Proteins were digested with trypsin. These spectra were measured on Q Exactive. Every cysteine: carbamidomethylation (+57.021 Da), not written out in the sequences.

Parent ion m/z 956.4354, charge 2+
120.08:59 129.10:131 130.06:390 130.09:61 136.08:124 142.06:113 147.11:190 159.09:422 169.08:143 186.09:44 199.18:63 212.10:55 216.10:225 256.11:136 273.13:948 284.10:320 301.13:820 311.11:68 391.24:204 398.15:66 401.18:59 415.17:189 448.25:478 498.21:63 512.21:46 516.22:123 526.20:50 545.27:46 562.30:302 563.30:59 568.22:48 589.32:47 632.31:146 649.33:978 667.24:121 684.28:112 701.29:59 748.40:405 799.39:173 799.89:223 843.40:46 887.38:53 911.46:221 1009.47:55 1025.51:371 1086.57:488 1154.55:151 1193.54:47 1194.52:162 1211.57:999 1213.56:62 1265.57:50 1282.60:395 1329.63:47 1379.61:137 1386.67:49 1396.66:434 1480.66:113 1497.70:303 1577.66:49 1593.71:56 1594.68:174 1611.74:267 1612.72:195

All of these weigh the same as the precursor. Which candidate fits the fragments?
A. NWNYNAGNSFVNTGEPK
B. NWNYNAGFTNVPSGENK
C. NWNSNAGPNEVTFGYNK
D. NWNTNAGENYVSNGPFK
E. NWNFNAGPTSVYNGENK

NWNTNAGENYVSNGPFK, option D. Matched b and y ions stand at 5 for A, 5 for B, 5 for C, 18 for D and 5 for E.

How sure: high, 99%
Peak identities:
* 120.08 = imm F
* 129.10 = y1-H2O
* 130.09 = y1-NH3
* 136.08 = imm Y
* 147.11 = y1
* 159.09 = imm W
* 186.09 = int(NA)
* 216.10 = int(NT)
* 273.13 = a2
* 284.10 = b2-NH3
* 301.13 = b2
* 391.24 = y3
* 398.15 = b3-NH3
* 401.18 = int(NTNA)
* 415.17 = b3
* 448.25 = y4
* 498.21 = b4-H2O
* 516.22 = b4
* 545.27 = y5-NH3
* 562.30 = y5
* 632.31 = y6-NH3
* 649.33 = y6
* 684.28 = b6-NH3
* 701.29 = b6
* 748.40 = y7
* 911.46 = y8
* 1025.51 = y9
* 1154.55 = y10
* 1211.57 = y11
* 1265.57 = y12-NH3
* 1282.60 = y12
* 1396.66 = y13
* 1480.66 = y14-NH3
* 1497.70 = y14
* 1611.74 = y15